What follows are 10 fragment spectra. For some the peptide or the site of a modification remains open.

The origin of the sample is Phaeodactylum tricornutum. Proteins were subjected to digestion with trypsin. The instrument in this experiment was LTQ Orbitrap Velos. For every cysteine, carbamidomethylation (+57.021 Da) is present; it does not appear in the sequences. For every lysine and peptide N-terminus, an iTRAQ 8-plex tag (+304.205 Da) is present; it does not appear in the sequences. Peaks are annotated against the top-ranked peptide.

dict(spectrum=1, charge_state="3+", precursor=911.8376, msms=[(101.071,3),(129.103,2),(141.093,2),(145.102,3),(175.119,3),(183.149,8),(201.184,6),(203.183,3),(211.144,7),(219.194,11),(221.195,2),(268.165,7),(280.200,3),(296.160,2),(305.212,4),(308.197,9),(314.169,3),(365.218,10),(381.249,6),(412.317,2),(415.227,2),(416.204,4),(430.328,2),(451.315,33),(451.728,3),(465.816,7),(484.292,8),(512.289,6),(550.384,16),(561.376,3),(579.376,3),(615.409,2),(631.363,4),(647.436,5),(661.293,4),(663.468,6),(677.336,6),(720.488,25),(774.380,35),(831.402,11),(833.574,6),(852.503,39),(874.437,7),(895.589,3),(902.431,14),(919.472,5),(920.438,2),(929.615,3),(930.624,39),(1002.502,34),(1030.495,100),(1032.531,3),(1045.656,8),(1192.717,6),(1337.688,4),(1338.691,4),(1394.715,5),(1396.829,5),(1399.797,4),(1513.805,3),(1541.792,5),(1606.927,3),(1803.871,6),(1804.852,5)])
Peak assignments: no ion series assigned
Best candidate: no peptide assigned

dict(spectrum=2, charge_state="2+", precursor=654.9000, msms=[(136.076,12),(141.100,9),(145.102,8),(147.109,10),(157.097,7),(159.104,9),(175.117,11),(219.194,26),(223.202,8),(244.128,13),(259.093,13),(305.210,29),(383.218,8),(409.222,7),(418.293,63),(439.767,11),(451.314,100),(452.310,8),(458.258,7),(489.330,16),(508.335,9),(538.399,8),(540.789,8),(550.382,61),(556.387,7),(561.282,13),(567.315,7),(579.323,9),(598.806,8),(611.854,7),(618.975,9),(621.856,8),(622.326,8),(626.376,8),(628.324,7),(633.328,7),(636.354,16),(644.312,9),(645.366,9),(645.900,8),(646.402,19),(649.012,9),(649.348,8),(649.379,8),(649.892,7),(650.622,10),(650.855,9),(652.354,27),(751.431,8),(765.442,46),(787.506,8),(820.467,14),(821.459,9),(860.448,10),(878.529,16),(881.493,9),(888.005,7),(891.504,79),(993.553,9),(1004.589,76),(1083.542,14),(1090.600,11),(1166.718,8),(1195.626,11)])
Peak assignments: 175.117 -> y1 +R | 409.222 -> y3 +FS | 579.323 -> y5 +GL | 820.467 -> y7 +QI | 891.504 -> y8 +A | 418.293 -> b1 +I | 489.330 -> b2 +A | 787.506 -> b5 +QIG | 645.900 -> precursor-H2O^2 | 305.210 -> tag ion
Best candidate: IAQIGLFSR, 0.70

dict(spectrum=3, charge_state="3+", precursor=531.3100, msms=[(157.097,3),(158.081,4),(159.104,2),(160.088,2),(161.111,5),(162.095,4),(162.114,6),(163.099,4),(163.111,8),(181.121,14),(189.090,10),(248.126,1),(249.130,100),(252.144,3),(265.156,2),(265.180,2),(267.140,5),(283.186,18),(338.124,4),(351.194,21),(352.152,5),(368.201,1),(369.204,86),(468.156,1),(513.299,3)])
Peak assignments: no ion series assigned
Best candidate: none found

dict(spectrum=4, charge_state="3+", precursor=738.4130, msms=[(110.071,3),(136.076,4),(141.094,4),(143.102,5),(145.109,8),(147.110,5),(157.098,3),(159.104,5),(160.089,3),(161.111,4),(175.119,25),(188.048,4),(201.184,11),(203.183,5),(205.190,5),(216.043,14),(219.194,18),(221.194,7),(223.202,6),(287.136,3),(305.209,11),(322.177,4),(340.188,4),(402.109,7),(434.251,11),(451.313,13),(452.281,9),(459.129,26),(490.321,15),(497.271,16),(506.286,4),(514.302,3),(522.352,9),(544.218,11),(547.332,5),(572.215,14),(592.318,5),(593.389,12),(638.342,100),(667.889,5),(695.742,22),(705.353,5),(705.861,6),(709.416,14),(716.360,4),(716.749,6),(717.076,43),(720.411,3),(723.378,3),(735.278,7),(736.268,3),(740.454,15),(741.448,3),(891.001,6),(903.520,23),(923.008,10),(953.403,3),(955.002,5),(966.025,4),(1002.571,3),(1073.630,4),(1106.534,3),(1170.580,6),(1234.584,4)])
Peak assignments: no ion series assigned
Best candidate: none found

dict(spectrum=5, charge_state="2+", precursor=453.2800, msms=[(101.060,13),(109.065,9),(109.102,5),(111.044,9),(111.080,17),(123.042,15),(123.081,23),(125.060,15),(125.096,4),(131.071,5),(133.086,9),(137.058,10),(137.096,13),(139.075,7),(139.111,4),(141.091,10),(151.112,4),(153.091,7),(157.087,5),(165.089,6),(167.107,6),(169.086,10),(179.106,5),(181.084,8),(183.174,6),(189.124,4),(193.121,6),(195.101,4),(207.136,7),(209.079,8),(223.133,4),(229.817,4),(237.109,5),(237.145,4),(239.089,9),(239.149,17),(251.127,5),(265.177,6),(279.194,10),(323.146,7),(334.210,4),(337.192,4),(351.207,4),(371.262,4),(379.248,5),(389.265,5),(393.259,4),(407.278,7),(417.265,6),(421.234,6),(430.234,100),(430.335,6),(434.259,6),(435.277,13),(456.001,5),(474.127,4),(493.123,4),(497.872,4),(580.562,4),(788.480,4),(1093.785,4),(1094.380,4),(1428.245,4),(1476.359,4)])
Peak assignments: no ion series assigned
Best candidate: unidentified

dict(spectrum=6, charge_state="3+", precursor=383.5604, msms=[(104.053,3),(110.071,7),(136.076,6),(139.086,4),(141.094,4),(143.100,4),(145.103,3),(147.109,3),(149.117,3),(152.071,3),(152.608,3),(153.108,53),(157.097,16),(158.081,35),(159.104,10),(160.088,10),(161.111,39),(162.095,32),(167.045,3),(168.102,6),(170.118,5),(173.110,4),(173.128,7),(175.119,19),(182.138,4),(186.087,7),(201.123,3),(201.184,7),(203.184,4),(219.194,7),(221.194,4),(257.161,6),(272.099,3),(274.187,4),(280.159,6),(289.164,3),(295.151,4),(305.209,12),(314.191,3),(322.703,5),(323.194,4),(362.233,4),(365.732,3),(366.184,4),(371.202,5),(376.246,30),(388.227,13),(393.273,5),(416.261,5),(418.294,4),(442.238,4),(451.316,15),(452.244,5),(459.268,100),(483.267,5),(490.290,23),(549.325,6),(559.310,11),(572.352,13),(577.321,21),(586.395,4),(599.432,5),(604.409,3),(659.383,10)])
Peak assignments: 175.119 -> y1 +R | 274.187 -> y2 +V | 388.227 -> y3 +N | 459.268 -> y4 +A | 572.352 -> y5 +I | 659.383 -> y6 +S | 376.246 -> b1 +A | 490.290 -> b2 +N | 577.321 -> b3 +S | 257.161 -> y2-NH3 | 371.202 -> y3-NH3 | 442.238 -> y4-NH3 | 559.310 -> b3-H2O | 549.325 -> a3
Best candidate: ANSIANVR, 0.99
Molecular formula: C41[13C]7H85N16[15N]O15 | Calculated mass: 1147.6616 Da | Bonds covered: 7 of 7 | From protein: Small ribosomal subunit protein uS3c (rps3, A0T0I5)

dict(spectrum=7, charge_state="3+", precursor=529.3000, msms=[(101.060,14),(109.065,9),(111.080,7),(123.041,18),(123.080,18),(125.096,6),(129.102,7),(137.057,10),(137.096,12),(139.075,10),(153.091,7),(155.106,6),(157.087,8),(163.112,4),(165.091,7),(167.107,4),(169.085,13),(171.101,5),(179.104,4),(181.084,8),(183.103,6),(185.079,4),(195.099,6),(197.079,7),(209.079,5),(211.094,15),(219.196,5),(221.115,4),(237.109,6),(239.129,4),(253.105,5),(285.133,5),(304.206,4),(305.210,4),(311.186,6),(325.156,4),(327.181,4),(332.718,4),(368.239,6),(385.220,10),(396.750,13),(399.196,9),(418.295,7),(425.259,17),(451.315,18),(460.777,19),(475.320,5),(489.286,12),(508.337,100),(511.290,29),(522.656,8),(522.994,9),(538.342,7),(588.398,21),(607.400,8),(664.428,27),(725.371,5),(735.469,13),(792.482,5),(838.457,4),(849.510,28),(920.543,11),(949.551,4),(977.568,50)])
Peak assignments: 451.315 -> y1 +K | 508.337 -> y2 +G | 607.400 -> y3 +V | 304.206 -> y3^2 | 664.428 -> y4 +G | 332.718 -> y4^2 | 735.469 -> y5 +A | 368.239 -> y5^2 | 849.510 -> y6 +N | 425.259 -> y6^2 | 305.210 -> tag ion
Best candidate: SNSSGNAGVGK, 0.45

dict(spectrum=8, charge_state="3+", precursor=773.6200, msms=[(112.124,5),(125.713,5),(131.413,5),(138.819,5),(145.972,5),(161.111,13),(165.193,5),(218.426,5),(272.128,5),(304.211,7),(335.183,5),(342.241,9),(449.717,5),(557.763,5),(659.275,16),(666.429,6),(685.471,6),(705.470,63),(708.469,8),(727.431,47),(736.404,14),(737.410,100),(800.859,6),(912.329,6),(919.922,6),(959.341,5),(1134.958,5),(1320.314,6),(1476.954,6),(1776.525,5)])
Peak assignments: no ion series assigned
Best candidate: none found

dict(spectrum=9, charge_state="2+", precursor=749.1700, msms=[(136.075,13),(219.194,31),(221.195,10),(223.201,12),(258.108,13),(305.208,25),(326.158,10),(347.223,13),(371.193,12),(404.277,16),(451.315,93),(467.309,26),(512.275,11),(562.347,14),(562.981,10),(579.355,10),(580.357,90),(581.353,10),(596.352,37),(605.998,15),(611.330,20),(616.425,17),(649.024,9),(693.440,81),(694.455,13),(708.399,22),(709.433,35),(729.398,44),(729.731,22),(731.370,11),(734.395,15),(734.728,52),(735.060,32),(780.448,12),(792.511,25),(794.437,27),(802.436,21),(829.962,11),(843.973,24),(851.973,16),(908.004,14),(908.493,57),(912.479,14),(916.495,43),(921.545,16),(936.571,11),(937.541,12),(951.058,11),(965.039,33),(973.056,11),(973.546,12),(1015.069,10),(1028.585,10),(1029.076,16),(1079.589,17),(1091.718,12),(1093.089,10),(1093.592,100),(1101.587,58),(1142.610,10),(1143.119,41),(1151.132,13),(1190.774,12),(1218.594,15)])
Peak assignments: no ion series assigned
Best candidate: unassigned

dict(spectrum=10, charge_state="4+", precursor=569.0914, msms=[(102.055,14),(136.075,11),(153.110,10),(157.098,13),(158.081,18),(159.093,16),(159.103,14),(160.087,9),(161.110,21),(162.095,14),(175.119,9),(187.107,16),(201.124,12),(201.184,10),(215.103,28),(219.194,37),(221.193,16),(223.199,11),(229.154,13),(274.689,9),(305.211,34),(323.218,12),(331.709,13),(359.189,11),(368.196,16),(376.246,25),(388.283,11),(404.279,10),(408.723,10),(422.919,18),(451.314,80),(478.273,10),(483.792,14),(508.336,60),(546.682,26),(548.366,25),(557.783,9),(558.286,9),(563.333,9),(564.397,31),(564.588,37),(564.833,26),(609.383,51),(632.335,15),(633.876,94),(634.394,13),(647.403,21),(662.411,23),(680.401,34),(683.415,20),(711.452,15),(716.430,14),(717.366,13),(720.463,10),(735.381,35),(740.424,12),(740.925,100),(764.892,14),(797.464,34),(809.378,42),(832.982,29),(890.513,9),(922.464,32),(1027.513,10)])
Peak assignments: 451.314 -> y1 +K | 548.366 -> y2 +P | 274.689 -> y2^2 | 662.411 -> y3 +N | 331.709 -> y3^2 | 683.415 -> b7^2 | 797.464 -> b9-H2O^2 | 564.588 -> precursor-H2O^4 | 564.833 -> precursor-NH3^4 | 102.055 -> E immonium | 305.211 -> tag ion
Best candidate: TKGLMPEFVNPK, 0.30